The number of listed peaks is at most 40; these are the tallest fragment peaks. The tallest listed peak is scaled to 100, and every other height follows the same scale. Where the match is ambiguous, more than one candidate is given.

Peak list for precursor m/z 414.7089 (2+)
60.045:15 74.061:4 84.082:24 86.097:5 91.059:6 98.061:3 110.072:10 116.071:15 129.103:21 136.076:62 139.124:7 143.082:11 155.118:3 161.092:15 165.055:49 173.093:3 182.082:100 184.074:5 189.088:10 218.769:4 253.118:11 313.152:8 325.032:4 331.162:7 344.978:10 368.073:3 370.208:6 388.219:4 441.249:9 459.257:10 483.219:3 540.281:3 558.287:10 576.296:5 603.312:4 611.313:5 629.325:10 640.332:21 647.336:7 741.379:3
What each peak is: 60.045 a1, 74.061 immonium T, 84.082 immonium K-NH3, 136.076 immonium Y, 161.092 a2, 173.093 int. TA, 182.082 y1, 189.088 b2, 253.118 y2, 331.162 int. TGTA, 388.219 int. TKTG, 558.287 b6-H2O, 576.296 b6, 629.325 b7-H2O, 640.332 y6, 647.336 b7, 741.379 y7
Assignment: STKTGTAY, secure, 98%
PTMs: none; Theoretical neutral mass: 827.4025 Da; Share of listed intensity explained: 60%; Cleavages seen: 4 of 7; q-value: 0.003; Source protein: Probable ATP-dependent RNA helicase DDX5 (DDX5, P17844)

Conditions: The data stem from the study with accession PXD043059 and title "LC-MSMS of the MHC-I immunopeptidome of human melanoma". Sample organism: Homo sapiens. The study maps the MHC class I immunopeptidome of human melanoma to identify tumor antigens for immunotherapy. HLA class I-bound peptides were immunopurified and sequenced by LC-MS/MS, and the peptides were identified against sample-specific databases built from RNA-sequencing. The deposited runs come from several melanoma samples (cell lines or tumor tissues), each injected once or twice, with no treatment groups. Recorded for this sample: extract: MHC class I immunoprecipitated peptides. The peptides under study were measured in the absence of a protease digestion step. The mass spectrometer was orbitrap.